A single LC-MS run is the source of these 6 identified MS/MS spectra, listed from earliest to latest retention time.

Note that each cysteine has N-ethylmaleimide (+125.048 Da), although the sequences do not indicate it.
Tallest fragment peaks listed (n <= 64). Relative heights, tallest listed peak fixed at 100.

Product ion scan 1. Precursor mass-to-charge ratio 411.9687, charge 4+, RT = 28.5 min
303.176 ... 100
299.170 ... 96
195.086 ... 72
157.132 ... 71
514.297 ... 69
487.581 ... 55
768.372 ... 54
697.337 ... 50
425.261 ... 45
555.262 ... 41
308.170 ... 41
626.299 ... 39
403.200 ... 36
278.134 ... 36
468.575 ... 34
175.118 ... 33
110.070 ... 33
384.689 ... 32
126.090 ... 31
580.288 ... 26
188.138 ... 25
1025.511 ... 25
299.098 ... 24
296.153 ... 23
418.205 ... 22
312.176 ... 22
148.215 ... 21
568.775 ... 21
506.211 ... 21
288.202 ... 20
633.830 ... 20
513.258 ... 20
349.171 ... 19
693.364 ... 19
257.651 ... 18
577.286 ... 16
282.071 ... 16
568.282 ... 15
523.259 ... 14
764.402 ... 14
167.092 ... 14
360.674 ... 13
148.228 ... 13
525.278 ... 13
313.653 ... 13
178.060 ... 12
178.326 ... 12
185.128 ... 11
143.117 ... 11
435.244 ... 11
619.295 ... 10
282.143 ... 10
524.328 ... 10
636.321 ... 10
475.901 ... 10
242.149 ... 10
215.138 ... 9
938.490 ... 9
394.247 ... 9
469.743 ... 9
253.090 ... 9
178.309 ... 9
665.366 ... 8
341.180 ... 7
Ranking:
* ALGHIQSGIAAAHDQR: 0.99
Formula: C69H113N25O22
Identified fragments: {"303.18": "y2", "195.09": "GH internal", "157.13": "a2", "487.58": "y14^3+", "768.37": "y7", "697.34": "y6", "555.26": "y4", "308.17": "LGH internal", "626.30": "y5", "278.13": "y4^2+", "468.58": "y13^3+", "175.12": "y1", "110.07": "H immonium", "384.69": "y7^2+", "1025.51": "y10", "418.21": "y3", "568.78": "y11-17^2+", "633.83": "y12^2+", "513.26": "y10^2+", "349.17": "y6^2+", "577.29": "y11^2+", "568.28": "y11-18^2+", "764.40": "b8", "167.09": "GH-28 internal", "525.28": "y15^3+", "313.65": "y5^2+", "185.13": "b2", "242.15": "b3", "469.74": "y9^2+", "253.09": "HD internal"}

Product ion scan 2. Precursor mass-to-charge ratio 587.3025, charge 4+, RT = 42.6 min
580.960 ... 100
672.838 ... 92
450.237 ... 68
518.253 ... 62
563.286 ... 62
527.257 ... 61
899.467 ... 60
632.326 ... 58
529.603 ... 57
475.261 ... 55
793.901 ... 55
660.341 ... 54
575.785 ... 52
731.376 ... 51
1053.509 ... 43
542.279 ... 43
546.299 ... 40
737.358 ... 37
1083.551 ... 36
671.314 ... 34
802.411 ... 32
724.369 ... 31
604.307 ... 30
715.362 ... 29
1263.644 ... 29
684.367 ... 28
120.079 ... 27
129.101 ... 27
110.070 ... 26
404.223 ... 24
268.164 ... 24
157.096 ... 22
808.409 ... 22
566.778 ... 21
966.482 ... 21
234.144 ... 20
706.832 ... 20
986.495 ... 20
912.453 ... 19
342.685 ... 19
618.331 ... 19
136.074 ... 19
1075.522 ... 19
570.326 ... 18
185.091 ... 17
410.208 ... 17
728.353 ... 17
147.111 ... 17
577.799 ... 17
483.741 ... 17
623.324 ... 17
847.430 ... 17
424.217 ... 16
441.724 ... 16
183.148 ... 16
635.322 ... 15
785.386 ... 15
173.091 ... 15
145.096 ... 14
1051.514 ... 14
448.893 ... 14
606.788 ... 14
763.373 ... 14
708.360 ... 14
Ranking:
* KPGHAGSPSFSPLPSPAANAATQR: 0.99
Formula: C102H160N32O32; Source protein: PHD-type domain-containing protein (FGENESH: predicted gene_7.287, A0A0K3CLF5)
Identified fragments: {"450.24": "y9^2+", "518.25": "b11-18^2+", "527.26": "b11^2+", "899.47": "y9", "632.33": "b13^2+", "475.26": "y4", "660.34": "y6", "575.79": "b12^2+", "731.38": "y7", "1053.51": "b11", "542.28": "y11^2+", "546.30": "y5", "1083.55": "y11", "802.41": "y8", "724.37": "b15^2+", "1263.64": "b13", "120.08": "F immonium", "110.07": "H immonium", "404.22": "y3", "157.10": "SP-28 internal", "808.41": "b17^2+", "566.78": "b12-18^2+", "966.48": "b10", "986.50": "y10", "185.09": "SP internal", "410.21": "b9^2+", "483.74": "b10^2+", "623.32": "b13-18^2+", "847.43": "y17-18^2+", "424.22": "PSPAA internal", "441.72": "y9-17^2+", "635.32": "b7", "785.39": "y8-17", "173.09": "AT internal", "145.10": "AT-28 internal"}

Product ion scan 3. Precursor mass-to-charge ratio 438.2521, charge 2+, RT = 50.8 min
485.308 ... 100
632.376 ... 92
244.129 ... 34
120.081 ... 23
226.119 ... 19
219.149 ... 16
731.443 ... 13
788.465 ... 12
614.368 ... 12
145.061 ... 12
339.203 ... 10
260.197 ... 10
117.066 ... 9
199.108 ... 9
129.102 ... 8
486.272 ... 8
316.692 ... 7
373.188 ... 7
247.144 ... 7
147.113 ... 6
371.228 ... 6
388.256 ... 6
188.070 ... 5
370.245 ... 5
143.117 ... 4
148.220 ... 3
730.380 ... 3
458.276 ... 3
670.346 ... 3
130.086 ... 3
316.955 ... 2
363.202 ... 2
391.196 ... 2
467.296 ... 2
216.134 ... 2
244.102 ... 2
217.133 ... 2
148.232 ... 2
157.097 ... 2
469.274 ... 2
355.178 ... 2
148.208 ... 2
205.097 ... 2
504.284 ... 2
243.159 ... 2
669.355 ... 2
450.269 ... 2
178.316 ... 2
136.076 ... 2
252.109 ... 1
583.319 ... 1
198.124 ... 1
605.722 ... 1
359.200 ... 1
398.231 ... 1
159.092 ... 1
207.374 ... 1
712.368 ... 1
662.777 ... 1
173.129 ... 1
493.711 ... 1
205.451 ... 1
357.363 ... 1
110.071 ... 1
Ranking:
* SGVFPQLK: 0.99
Formula: C41H66N10O11
Identified fragments: {"485.31": "y4", "632.38": "y5", "244.13": "b3", "120.08": "F immonium", "226.12": "b3-18", "219.15": "VF-28 internal", "731.44": "y6", "788.47": "y7", "145.06": "b2", "339.20": "PQL internal", "260.20": "y2", "117.07": "a2", "129.10": "y1-18", "486.27": "FPQL internal", "316.69": "y5^2+", "373.19": "b4-18", "247.14": "VF internal", "147.11": "y1", "371.23": "y3-17", "388.26": "y3", "370.25": "y3-18", "130.09": "y1-17", "363.20": "a4", "391.20": "b4", "467.30": "y4-18", "216.13": "a3", "157.10": "GV internal", "243.16": "y4^2+", "712.37": "b7-17"}

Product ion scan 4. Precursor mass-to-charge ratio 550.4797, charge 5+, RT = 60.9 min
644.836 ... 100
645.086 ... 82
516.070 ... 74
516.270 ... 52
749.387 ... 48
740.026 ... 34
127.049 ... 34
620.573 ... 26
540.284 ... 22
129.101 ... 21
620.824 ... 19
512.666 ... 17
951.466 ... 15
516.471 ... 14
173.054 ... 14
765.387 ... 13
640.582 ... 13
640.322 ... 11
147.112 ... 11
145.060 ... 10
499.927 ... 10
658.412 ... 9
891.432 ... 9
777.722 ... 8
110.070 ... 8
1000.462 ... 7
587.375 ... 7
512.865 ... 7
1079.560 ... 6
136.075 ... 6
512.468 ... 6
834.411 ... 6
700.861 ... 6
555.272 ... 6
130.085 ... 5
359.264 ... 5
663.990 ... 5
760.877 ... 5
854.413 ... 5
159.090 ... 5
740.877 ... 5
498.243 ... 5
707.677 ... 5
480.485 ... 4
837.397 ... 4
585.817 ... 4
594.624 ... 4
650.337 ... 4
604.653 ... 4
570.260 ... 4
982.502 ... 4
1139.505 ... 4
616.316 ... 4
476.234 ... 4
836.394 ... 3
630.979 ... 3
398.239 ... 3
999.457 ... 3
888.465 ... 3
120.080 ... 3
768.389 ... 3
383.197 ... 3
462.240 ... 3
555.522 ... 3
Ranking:
* GDPPRGVEEWKPTEGGFNHAIDLVK: 0.90
Formula: C123H186N34O38
Identified fragments: {"516.07": "y23^5+", "516.27": "y23^5+ isotope", "749.39": "y14^2+", "129.10": "y1-18", "516.47": "y23^5+ 2nd isotope", "173.05": "b2", "147.11": "y1", "145.06": "a2", "499.93": "y14^3+", "658.41": "y6", "110.07": "H immonium", "587.38": "y5", "700.86": "y13^2+", "130.09": "y1-17", "359.26": "y3", "159.09": "W immonium", "740.88": "y14-17^2+", "585.82": "y11^2+", "650.34": "y12^2+", "604.65": "y16^3+", "398.24": "y7^2+", "120.08": "F immonium"}

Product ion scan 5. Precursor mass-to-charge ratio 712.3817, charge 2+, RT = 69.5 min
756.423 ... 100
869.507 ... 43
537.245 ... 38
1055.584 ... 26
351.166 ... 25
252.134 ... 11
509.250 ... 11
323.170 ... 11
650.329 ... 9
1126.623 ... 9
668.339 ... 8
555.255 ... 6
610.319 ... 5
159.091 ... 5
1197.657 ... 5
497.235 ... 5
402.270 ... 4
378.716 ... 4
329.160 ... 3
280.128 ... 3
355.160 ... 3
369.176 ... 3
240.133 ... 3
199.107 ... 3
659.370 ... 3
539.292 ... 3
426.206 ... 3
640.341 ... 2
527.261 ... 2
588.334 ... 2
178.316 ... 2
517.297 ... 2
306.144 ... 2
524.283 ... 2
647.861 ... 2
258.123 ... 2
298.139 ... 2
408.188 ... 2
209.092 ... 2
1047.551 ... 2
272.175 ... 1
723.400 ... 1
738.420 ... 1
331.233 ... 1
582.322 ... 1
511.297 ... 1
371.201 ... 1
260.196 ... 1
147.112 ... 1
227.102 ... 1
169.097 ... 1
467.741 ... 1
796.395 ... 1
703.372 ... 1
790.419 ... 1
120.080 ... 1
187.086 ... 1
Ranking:
* EPAAWLPAADAALK: 0.99
Formula: C66H102N16O19
Identified fragments: {"756.42": "y8", "869.51": "y9", "537.25": "b5-18", "1055.58": "y10", "351.17": "b4-18", "650.33": "b6-18", "1126.62": "y11", "668.34": "b6", "555.26": "b5", "159.09": "W immonium", "1197.66": "y12", "497.24": "PAADAA internal", "402.27": "y4", "378.72": "y8^2+", "329.16": "AAW internal", "280.13": "b3-18", "355.16": "PAAD internal", "369.18": "b4", "240.13": "PAA internal", "199.11": "a2", "659.37": "y7", "539.29": "PAAWL internal", "640.34": "a6", "527.26": "a5", "588.33": "y6", "517.30": "y5", "647.86": "y13^2+", "258.12": "AW internal", "298.14": "b3", "209.09": "b2-18", "738.42": "y8-18", "331.23": "y3", "260.20": "y2", "147.11": "y1", "227.10": "b2", "169.10": "PA internal", "703.37": "precursor-18^2+"}

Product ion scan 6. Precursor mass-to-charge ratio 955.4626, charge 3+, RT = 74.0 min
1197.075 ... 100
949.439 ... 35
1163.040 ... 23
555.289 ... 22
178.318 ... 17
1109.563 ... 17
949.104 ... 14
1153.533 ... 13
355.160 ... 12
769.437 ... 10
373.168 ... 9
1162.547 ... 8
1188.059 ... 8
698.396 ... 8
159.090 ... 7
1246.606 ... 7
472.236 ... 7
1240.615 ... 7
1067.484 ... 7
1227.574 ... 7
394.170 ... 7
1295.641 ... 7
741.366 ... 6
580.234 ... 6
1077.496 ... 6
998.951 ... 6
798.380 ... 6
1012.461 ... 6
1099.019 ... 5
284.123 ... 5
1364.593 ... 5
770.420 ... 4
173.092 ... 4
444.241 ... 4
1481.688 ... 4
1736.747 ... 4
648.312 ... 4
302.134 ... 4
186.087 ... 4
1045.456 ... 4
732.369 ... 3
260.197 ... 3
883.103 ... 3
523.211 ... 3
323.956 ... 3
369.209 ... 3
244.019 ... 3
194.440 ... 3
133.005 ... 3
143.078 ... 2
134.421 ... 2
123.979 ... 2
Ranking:
* EATAVPVSIHCDHLISAYEGAEADLK: 0.90
Formula: C125H194N32O43S
Identified fragments: {"1197.08": "y21^2+", "1153.53": "y11", "355.16": "b4-18", "373.17": "b4", "1188.06": "y21-18^2+", "1246.61": "y22^2+", "472.24": "b5", "998.95": "y17^2+", "1099.02": "y19^2+", "284.12": "b3-18", "173.09": "a2", "444.24": "a5", "302.13": "b3", "260.20": "y2", "369.21": "TAVP internal"}

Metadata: Species in the dataset: Yarrowia lipolytica and Rhodotorula toruloides. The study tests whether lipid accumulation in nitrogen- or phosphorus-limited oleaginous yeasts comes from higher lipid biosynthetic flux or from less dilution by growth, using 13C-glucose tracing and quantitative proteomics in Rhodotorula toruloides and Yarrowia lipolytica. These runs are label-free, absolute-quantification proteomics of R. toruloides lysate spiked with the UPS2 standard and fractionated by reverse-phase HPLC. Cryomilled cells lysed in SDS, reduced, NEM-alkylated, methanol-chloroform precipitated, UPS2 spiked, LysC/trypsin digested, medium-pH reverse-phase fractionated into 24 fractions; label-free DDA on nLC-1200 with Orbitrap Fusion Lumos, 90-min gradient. The sample: strain: IFO0880; material: cells; method: label-free data-dependent acquisition, Orbitrap Fusion Lumos. Proteolysis was carried out with trypsin. Fragmented using HCD.